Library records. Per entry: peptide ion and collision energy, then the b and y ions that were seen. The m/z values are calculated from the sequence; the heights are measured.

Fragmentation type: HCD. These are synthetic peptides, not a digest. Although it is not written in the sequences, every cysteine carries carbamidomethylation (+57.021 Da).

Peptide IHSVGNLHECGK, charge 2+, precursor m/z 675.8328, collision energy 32
• 204.134 — 5 "y2"
• 251.150 — 100 "b2"
• 338.182 — 23 "b3"
• 364.165 — 26 "y3"
• 493.208 — 11 "y4"
• 550.761 — 6 "y10++"
• 608.315 — 8 "b6"
• 619.291 — 56 "y11++"
• 630.266 — 22 "y5"
• 743.350 — 7 "y6"
• 914.415 — 30 "y8"
• 1013.483 — 29 "y9"
• 1100.515 — 100 "y10"

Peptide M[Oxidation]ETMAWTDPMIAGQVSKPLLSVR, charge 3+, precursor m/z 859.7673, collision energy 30
• 175.119 — 12 "y1"
• 277.085 — 52 "b2"
• 361.219 — 5 "y3"
• 378.133 — 32 "b3"
• 509.173 — 10 "b4"
• 580.211 — 13 "b5"
• 627.880 — 5 "y12++"
• 684.440 — 34 "y6"
• 766.290 — 7 "b6"
• 798.469 — 100 "y15++"
• 855.982 — 30 "y16++"
• 899.567 — 29 "y8"
• 906.506 — 53 "y17++"
• 998.636 — 9 "y9"
• 999.546 — 46 "y18++"
• 1035.064 — 41 "y19++"
• 1100.584 — 20 "y20++"
• 1151.108 — 11 "y21++"
• 1183.716 — 27 "y11"
• 1254.753 — 32 "y12"
• 1595.930 — 6 "y15"

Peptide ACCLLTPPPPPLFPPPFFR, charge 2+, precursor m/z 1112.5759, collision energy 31
• 175.119 — 13 "y1"
• 232.075 — 8 "b2"
• 392.106 — 30 "b3"
• 505.190 — 11 "b4"
• 559.313 — 4 "y9++"
• 607.840 — 43 "y10++"
• 618.274 — 2 "b5"
• 656.366 — 58 "y11++"
• 663.361 — 4 "y5"
• 704.892 — 50 "y12++"
• 719.321 — 8 "b6"
• 753.419 — 36 "y13++"
• 760.414 — 72 "y6"
• 907.482 — 10 "y7"
• 1117.619 — 15 "y9"
• 1214.672 — 16 "y10"
• 1311.725 — 30 "y11"
• 1408.778 — 28 "y12"
• 1505.830 — 100 "y13"
• 1606.878 — 15 "y14"